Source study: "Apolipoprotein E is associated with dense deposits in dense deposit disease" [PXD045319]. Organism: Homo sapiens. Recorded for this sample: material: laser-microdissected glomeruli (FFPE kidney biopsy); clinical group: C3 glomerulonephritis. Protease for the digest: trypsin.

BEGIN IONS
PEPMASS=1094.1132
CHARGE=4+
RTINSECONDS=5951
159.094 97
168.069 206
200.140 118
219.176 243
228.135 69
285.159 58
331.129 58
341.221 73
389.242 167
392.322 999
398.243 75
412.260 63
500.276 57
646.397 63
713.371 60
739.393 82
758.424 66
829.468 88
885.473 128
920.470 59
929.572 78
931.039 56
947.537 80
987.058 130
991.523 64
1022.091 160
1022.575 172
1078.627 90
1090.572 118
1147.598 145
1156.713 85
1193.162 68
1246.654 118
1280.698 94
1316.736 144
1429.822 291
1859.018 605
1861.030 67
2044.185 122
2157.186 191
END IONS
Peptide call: (cam)-APSTWLTAYVVKVFSLAVNLIAIDSQVLC(cam)GAVKWLILEK
Posterior probability: 30%
Also possible: none of these (confidence 70%)
Fragment ions: y3 +LEK (389.242), y7 (929.572), y10 +GAV (1156.713), y11 +C(cam) (1316.736), y12 +L (1429.822), y16 (1859.018), y18^2+ +AI (1022.091), y19^2+ +I (1078.627), b6 (713.371), b10 (1147.598), b11 +V (1246.654), b18-H2O^2+ (987.058), b22-NH3^2+ (1193.162), a3 (285.159), GAV internal (228.135), DSQ internal (331.129), NLI internal (341.221), LAVN internal (398.243), NLIA internal (412.260), imm(W) (159.094)